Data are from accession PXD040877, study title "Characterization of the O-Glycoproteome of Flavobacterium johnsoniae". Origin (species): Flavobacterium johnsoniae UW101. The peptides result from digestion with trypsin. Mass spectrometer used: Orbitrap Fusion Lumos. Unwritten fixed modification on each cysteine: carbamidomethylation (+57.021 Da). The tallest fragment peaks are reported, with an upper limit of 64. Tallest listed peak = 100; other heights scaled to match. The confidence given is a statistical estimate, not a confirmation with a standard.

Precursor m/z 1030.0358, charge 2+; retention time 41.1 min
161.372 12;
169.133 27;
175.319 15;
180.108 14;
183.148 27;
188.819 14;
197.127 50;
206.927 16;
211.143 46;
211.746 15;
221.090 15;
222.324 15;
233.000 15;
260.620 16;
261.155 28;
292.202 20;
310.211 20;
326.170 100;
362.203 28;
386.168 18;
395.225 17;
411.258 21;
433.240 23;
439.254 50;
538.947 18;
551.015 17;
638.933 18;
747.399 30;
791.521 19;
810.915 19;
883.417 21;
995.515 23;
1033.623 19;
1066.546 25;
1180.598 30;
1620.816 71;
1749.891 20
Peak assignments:
261.155 → y(2)
362.203 → y(3)
433.240 → y(4)
747.399 → y(7)
995.515 → y(9)
1066.546 → y(10)
1180.598 → y(11)
1620.816 → y(15)
810.915 → y(15)^2
211.143 → b(2)
310.211 → b(3)
439.254 → b(4)
292.202 → b(3)-H2O
183.148 → a(2)
411.258 → a(4)
169.133 → int(PV-CO)
197.127 → int(PV)
326.170 → int(PVE)
Best match: IPVEPTIENATFTNVATNK - 0.99
Mods: none; Formula: C91H147N23O31; Calculated mass: 2058.0633 Da; Error: -3.1 ppm; Backbone bonds with an ion: 10 of 18; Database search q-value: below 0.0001; Taxon: Flavobacterium johnsoniae; Precursor neutral mass: 2058.057 Da; Residues the ladder does not order: I1-P2, P5-E8, T11-F12, T13-V15, N18-K19